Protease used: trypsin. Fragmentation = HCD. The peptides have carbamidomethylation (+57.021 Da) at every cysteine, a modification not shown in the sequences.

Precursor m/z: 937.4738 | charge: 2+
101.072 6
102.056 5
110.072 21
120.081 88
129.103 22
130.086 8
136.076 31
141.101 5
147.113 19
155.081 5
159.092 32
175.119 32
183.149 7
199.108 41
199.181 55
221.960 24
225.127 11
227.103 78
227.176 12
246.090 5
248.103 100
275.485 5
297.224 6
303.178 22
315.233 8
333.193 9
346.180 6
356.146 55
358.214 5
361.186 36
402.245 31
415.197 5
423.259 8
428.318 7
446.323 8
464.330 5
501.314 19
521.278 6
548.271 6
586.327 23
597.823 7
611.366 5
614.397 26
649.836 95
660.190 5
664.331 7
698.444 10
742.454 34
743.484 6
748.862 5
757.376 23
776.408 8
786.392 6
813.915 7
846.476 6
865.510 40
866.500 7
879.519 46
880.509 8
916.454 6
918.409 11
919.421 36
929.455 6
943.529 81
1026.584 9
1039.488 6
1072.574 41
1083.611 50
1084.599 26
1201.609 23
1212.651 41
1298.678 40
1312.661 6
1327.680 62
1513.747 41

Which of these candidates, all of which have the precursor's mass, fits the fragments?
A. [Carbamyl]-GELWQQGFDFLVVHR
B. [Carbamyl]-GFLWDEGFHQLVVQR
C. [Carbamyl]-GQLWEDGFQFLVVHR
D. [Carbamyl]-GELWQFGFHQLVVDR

(B)
In terms of matched b and y ions, the counts are 1 for A, 18 for B, 1 for C and 2 for D.

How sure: confident, 99%
Annotation:
ion	m/z
b2	248.103
imm. F	120.081
y11	1327.680
y9	1083.611
y7	879.519
y12	1513.747
y10	1212.651
b3	361.186
y6	742.454
y1	175.119
imm. W	159.092
y3	402.245
y5	614.397
y12++	757.376
y2	303.178
imm. H	110.072
y4	501.314
a3	333.193
y8	1026.584
y10-H2O++	597.823
y13++	813.915
y11++	664.331
b13++	786.392
imm. Q	101.072
y12-NH3++	748.862
internal LWD	415.197
imm. E	102.056